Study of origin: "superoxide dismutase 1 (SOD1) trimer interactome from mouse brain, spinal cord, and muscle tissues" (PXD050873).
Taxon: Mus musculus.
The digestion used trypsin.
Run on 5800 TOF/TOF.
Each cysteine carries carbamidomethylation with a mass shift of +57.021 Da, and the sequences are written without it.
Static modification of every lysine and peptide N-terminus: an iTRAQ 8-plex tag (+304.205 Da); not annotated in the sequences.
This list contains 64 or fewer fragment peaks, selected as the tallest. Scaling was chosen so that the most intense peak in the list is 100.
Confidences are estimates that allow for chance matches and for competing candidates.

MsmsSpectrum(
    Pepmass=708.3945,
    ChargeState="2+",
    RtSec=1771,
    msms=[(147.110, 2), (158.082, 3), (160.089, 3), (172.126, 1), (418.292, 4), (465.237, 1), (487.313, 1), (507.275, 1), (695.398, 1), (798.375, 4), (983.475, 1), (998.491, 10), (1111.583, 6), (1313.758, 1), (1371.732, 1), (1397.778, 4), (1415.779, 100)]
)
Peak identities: y8 798.375, y10 +SI 998.491, b1 +I 418.292, b2-H2O 487.313, parent 1415.779
Candidate: ISISTSGGSFR 60% or anything else 40%
Measured neutral mass: 1414.774 Da